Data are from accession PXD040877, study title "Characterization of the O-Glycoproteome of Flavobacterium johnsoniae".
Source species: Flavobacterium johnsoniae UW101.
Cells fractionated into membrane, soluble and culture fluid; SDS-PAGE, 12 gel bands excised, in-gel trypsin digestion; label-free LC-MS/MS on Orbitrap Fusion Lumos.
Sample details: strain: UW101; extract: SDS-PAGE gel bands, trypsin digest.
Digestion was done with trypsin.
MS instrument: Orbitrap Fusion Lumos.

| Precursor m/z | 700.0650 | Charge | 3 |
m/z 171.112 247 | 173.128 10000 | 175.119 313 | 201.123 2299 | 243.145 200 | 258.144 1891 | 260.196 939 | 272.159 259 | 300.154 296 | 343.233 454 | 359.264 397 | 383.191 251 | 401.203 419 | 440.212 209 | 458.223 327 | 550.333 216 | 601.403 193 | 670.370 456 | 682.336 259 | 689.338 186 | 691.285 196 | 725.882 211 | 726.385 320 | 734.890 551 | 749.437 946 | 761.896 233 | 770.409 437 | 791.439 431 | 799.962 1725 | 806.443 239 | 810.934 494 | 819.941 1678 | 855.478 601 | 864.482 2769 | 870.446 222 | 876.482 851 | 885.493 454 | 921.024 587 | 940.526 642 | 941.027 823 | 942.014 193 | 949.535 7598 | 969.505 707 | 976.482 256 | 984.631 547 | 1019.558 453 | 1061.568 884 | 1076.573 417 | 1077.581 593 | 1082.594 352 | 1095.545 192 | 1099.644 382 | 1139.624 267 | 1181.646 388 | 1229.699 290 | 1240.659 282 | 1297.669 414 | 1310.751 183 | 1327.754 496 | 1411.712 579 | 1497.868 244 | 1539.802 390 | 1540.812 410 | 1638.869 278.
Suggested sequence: TVGIETGIVEDRNLNKVIK 0.99
Molecular formula: C91H160N26O30
Explained intensity: 68%
Protein: Efflux transporter, RND family, MFP subunit (Fjoh_3345, A5FEL1)
Position in protein: 70-88
Species: Flavobacterium johnsoniae
Annotation: {"y2": 260.196, "y3": 359.264, "y5": 601.403, "y8": 984.631, "y9": 1099.644, "y9^2": 550.333, "y11": 1327.754, "y13": 1497.868, "y13^2": 749.437, "y14^2": 799.962, "y15^2": 864.482, "y16^2": 921.024, "y17^2": 949.535, "b2": 201.123, "b3": 258.144, "y15-18^2": 855.478, "y17-18^2": 940.526, "y17-17^2": 941.027, "a2": 173.128, "int. GI": 171.112, "int. NK": 243.145, "int. TGI": 272.159, "int. GIE": 300.154, "int. GIET": 401.203}